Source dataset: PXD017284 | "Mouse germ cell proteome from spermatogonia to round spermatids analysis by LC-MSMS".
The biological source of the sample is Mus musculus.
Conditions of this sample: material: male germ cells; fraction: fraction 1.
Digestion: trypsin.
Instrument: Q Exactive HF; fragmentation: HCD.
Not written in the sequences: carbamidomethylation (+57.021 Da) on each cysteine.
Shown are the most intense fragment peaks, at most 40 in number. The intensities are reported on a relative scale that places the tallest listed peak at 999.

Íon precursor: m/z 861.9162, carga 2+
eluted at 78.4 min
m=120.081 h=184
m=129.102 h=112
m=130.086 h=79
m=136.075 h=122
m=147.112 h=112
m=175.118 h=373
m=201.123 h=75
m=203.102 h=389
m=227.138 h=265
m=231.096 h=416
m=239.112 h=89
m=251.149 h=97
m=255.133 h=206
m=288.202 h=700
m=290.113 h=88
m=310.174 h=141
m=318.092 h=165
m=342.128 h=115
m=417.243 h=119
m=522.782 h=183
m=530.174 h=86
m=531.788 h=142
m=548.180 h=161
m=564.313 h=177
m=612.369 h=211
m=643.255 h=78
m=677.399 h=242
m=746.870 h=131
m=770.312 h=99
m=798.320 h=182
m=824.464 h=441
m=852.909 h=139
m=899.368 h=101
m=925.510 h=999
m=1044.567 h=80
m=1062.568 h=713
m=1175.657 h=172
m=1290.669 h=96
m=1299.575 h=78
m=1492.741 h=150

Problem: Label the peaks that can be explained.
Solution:
175.118,y1
288.202,y2
417.243,y3
564.313,y4
677.399,y5
824.464,y6
925.510,y7
1062.568,y8
531.788,y8(2+)
1175.657,y9
1290.669,y10
1492.741,y12
746.870,y12(2+)
231.096,b2
548.180,b5
798.320,b7
899.368,b8
1044.567,y8-H2O
522.782,y8-H2O(2+)
530.174,b5-H2O
643.255,b6-H2O
203.102,a2
852.909,prec-H2O(2+)
239.112,internal HT
251.149,internal LH
318.092,internal SDD
120.081,immonium F

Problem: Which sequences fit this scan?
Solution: TESDDLHTFLFEIR
Certainty: 0.99

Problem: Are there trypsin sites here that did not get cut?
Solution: None were missed.

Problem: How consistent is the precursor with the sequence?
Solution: The theoretical m/z is 861.9203, which gives an error of -4.8 ppm.

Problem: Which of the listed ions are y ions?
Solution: y1, y2, y3, y4, y5, y6, y7, y8, y9, y10 and y12.